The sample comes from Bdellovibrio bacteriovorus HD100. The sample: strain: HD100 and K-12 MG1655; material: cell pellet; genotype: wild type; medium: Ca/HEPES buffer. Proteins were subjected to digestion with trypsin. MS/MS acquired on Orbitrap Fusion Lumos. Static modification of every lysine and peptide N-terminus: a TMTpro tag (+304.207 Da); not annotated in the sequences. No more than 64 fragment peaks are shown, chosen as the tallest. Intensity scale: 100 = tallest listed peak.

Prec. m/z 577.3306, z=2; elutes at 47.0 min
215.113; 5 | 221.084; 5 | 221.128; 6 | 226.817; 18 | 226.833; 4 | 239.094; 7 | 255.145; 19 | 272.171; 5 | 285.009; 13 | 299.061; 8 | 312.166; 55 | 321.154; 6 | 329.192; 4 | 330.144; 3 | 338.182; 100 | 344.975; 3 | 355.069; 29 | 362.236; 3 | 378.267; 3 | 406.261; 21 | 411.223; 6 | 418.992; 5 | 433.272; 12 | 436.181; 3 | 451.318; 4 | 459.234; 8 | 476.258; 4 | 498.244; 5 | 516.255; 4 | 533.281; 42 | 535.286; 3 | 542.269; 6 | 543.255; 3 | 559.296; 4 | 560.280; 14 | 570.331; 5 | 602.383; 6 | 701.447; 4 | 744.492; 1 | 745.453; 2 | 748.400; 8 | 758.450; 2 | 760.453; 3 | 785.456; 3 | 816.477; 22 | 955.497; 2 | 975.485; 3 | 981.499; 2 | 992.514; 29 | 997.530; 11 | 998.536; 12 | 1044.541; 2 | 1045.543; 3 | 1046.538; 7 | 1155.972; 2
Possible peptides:
1. TPVVDYR, probability 85%
2. other, probability 15%
Mods: only the fixed ones | Formula: C46[13C]7H85N11[15N]2O15 | Theoretical neutral mass: 1152.6464 Da | Share of listed intensity explained: 32% | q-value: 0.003 | Measured neutral mass: 1152.647 Da
Ions assigned:
mz,ion
338.18,y2
748.40,y6
406.26,b1
602.38,b3
701.45,b4
816.48,b5
321.15,y2-17
436.18,y3-17
378.27,a1
411.22,internal PVVD